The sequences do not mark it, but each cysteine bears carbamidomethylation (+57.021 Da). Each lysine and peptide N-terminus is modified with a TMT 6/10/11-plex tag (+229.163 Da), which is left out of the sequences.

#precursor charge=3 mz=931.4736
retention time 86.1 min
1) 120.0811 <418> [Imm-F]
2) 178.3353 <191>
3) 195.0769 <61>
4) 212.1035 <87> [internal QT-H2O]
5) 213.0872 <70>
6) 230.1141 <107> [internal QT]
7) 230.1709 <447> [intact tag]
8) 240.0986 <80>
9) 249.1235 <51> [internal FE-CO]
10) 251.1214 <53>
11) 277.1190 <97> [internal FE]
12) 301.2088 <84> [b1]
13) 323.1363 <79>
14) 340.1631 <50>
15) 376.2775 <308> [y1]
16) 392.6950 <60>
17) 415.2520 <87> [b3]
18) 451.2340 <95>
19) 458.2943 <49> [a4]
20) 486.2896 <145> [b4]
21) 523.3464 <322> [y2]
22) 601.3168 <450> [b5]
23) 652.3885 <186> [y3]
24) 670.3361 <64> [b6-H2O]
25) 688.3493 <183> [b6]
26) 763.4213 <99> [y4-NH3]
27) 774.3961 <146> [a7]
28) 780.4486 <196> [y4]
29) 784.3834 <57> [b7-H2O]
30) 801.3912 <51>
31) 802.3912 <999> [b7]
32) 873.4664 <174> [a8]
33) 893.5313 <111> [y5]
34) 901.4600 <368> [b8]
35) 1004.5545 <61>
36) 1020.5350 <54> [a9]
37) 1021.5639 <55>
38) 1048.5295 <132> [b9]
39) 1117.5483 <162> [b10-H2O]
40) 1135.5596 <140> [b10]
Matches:
* AGGAN[+0.9840]SNVFSMFEQTQIQEFK (prob. 99%)
Chemical formula: C118[13C]8H192N28[15N]2O39S | Calculated mass: 2791.3893 Da | Precursor error: +3.5 ppm | Explained intensity: 86% | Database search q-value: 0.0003 | Protein's organism: Homo sapiens | Observed mass: 2791.399 Da | Order not fixed by the main ion series: M11-Q16

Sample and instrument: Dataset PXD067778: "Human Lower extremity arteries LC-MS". The sample analysed here came from Homo sapiens. Digestion protease: trypsin. Which instrument and fragmentation? TripleTOF 5600 and HCD.